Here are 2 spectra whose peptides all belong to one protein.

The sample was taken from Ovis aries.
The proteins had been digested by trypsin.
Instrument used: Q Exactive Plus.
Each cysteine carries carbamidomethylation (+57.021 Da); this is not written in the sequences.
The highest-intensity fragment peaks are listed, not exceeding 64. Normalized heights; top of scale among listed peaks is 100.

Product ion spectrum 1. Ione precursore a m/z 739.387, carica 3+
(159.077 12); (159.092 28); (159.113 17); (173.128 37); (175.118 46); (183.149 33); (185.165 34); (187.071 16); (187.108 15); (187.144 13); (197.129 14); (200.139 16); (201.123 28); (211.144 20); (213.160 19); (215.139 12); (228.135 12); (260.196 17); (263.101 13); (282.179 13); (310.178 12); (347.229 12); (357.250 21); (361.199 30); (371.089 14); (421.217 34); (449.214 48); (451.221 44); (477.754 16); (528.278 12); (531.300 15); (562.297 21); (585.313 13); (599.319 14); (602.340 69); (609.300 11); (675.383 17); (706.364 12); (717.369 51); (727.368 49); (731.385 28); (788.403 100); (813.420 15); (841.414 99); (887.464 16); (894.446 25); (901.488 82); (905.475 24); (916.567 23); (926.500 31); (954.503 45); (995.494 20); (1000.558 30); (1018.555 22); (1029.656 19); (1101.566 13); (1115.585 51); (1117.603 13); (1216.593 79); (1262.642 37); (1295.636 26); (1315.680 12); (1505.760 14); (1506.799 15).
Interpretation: LREEAQNLFDVLADQLWR
Chance of being right: 0.99
Other candidates: none found
Annotation:
m/z 175.118: y1+
m/z 361.199: y2+
m/z 602.340: y4+
m/z 717.369: y5+
m/z 788.403: y6+
m/z 901.488: y7+
m/z 1000.558: y8+
m/z 1115.585: y9+
m/z 1262.642: y10+
m/z 528.278: b4+
m/z 599.319: b5+
m/z 727.368: b6+
m/z 841.414: b7+
m/z 421.217: b7++
m/z 954.503: b8+
m/z 477.754: b8++
m/z 1101.566: b9+
m/z 1216.593: b10+
m/z 1315.680: b11+
m/z 585.313: y4-NH3+
m/z 706.364: b12-NH3++
m/z 813.420: a7+
m/z 926.500: a8+
m/z 159.077: AD-CO internal
m/z 185.165: VL-CO internal
m/z 187.071: AD internal
m/z 200.139: NL-CO internal
m/z 213.160: VL internal
m/z 228.135: NL internal
m/z 263.101: FD internal
m/z 159.092: imm(W)

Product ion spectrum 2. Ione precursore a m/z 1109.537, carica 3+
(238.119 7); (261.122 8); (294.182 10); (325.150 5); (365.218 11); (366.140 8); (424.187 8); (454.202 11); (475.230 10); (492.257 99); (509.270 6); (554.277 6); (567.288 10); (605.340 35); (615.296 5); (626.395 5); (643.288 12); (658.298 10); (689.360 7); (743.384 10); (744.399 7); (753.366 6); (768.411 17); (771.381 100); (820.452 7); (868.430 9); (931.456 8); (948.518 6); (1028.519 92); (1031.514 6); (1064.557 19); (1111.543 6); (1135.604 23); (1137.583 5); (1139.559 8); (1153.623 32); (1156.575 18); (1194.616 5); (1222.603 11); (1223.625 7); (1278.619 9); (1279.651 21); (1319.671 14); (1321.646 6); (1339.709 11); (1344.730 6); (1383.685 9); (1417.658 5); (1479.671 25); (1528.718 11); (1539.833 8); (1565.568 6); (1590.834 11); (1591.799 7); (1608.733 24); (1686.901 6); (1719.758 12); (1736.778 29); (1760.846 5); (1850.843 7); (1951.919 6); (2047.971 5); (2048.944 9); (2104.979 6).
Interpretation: KPCGGSALPPVASGPTIQECYQPYYLPGYR
Chance of being right: 0.99
Other candidates: none found
Annotation:
m/z 492.257: y4+
m/z 605.340: y5+
m/z 768.411: y6+
m/z 931.456: y7+
m/z 1028.519: y8+
m/z 1156.575: y9+
m/z 1479.671: y11+
m/z 1608.733: y12+
m/z 1736.778: y13+
m/z 2047.971: y16+
m/z 2104.979: y17+
m/z 1278.619: y22++
m/z 658.298: b7+
m/z 771.381: b8+
m/z 868.430: b9+
m/z 1064.557: b11+
m/z 1135.604: b12+
m/z 1279.651: b14+
m/z 1590.834: b17+
m/z 475.230: y4-NH3+
m/z 238.119: y4-NH3++
m/z 1139.559: y9-NH3+
m/z 1719.758: y13-NH3+
m/z 753.366: b8-H2O+
m/z 743.384: a8+
m/z 261.122: PY internal
m/z 294.182: PPV internal
m/z 365.218: PPVA internal
m/z 424.187: PYY internal
m/z 509.270: PPVASG internal

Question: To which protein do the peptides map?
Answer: Tektin 5 (TEKT5, A0AC11BWC1).

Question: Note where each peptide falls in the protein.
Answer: KPCGGSALPPVASGPTIQECYQPYYLPGYR (17-46), LREEAQNLFDVLADQLWR (320-337).

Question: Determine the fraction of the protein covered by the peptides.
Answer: In residues: 48 of 489, or 10%.